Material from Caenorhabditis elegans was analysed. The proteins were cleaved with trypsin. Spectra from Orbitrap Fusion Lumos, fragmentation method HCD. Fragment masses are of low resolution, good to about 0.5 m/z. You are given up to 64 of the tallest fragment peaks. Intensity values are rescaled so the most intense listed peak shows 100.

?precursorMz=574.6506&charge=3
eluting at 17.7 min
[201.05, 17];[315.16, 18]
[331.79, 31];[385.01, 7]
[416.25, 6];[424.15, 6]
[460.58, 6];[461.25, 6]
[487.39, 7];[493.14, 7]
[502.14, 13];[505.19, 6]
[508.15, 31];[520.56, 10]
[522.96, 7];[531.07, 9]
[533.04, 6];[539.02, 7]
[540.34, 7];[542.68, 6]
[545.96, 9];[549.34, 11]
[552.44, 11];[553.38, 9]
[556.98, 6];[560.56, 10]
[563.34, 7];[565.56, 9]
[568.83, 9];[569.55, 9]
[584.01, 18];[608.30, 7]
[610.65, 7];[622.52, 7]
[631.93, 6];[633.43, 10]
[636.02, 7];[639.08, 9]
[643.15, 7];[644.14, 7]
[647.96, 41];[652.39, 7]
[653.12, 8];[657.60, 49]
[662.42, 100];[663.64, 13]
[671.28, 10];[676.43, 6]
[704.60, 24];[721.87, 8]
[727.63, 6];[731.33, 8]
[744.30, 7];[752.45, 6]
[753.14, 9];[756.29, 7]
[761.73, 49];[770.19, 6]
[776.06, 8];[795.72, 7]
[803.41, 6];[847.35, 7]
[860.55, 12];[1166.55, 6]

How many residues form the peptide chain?
The peptide is 15 residues long.

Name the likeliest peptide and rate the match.
SLNIKSTMGKPQRVY, confident, 99%

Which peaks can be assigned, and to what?
662.42 (y5+) | 761.73 (y13++) | 647.96 (y11++) | 331.79 (y5++) | 508.15 (y13+++) | 704.60 (y12++) | 315.16 (b3+) | 584.01 (y10++) | 201.05 (b2+) | 568.83 (precursor-H2O+++) | 565.56 (y4+) | 545.96 (y14+++) | 531.07 (b10++) | 639.08 (y11-H2O++) | 847.35 (y7+) | 540.34 (y9++) | 744.30 (b7+) | 1166.55 (y10+)

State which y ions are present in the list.
y4, y5, y7, y9, y10, y11, y12, y13 and y14.